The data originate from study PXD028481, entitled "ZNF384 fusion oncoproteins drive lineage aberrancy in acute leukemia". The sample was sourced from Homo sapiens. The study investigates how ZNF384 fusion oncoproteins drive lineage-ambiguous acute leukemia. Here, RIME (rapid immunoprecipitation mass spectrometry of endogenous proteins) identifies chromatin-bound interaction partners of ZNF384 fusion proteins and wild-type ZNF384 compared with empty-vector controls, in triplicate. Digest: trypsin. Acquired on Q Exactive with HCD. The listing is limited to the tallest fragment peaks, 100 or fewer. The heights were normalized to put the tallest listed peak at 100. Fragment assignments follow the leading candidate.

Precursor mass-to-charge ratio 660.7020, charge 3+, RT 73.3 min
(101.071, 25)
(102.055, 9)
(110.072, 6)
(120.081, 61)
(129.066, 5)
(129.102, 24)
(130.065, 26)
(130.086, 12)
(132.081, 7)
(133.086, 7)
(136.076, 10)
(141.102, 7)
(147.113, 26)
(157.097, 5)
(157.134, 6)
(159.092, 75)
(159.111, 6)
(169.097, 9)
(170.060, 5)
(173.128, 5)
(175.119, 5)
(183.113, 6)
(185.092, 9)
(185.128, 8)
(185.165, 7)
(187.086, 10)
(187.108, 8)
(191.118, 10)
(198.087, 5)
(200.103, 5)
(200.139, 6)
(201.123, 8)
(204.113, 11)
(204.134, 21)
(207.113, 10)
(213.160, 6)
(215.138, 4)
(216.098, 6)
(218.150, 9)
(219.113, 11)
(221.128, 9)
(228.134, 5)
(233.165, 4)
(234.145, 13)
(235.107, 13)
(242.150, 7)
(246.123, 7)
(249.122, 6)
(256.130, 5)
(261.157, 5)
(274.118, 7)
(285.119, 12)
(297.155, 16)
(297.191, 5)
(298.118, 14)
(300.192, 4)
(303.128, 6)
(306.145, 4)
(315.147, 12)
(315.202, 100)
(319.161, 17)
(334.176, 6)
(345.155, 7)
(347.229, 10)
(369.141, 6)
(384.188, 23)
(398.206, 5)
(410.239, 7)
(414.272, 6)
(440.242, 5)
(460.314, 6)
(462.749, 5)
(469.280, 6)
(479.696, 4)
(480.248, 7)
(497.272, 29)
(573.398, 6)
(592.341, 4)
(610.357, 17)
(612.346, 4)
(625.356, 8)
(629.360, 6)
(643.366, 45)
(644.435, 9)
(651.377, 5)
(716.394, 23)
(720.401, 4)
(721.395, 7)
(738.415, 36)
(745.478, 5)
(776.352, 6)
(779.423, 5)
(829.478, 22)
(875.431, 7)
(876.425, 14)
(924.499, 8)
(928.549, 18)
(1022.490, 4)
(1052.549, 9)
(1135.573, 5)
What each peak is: 315.202 = y3+ | 159.092 = imm(W) | 738.415 = b7+ | 497.272 = b5+ | 147.113 = y1+ | 101.071 = imm(Q) | 129.102 = y1-H2O+ | 716.394 = y7+ | 384.188 = b4+ | 829.478 = y8+ | 928.549 = y9+ | 610.357 = b6+ | 297.155 = internal PAQ | 285.119 = internal SNT-H2O | 130.086 = y1-NH3+ | 315.147 = internal QW | 169.097 = internal PA | 1052.549 = b9+ | 218.150 = y2+ | 185.092 = b2+ | 201.123 = y2-NH3+ | 924.499 = b8+ | 721.395 = b7-NH3+ | 185.165 = internal VL-CO | 242.150 = internal QI | 141.102 = internal PA-CO | 410.239 = internal PAQI | 480.248 = b5-NH3+ | 303.128 = internal SNT | 200.139 = y2-H2O+ | 414.272 = y4+ | 216.098 = internal NT | 213.160 = internal VL | 469.280 = a5+ | 629.360 = y6+ | 228.134 = a3+ | 157.097 = a2+ | 198.087 = internal NT-H2O | 256.130 = b3+ | 200.103 = internal AQ | 297.191 = y3-H2O+ | 300.192 = internal VLS | 720.401 = b7-H2O+ | 592.341 = b6-H2O+
Likeliest peptide: SPAQILQWQVLSNTVPAK, 0.99
Theoretical neutral mass: 1979.0840 Da
Error: +0.1 ppm
Bonds covered: 15 of 17
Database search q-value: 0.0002
Protein: Kappa-casein (CSN3, P02668)
Protein positions: 90-107